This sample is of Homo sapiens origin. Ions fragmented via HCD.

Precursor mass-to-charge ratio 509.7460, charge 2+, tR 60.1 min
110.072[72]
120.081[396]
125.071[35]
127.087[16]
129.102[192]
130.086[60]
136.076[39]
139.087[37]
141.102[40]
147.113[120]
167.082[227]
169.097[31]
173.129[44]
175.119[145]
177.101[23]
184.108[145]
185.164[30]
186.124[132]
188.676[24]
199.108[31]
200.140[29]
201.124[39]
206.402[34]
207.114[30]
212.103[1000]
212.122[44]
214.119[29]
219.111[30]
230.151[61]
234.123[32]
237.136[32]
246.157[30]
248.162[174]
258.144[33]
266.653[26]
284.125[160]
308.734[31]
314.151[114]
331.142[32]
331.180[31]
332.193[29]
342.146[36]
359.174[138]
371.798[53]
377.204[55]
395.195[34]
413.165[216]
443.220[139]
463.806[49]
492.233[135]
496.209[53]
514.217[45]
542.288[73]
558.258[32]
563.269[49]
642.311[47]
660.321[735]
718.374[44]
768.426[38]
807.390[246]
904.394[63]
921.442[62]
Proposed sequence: PNFPADETK
Probability correct: 99%
Mods: none; Calculated mass: 1017.4767 Da; Precursor mass error: +0.7 ppm; Taxon: Homo sapiens; Neutral mass: 1017.477 Da; Order taken from the database: none
Peak annotations: 212.103 [b2], 660.321 [y6], 120.081 [immonium F], 807.390 [y7], 413.165 [internal PADE], 129.102 [y1-H2O], 248.162 [y2], 284.125 [internal PAD], 184.108 [a2], 359.174 [b3], 492.233 [y4], 147.113 [y1], 921.442 [y8], 230.151 [y2-H2O], 130.086 [y1-NH3], 377.204 [y3], 563.269 [y5], 642.311 [y6-H2O], 514.217 [internal PADET], 141.102 [internal PA-CO], 342.146 [b3-NH3], 395.195 [y7-H2O^2], 331.180 [a3], 169.097 [internal PA]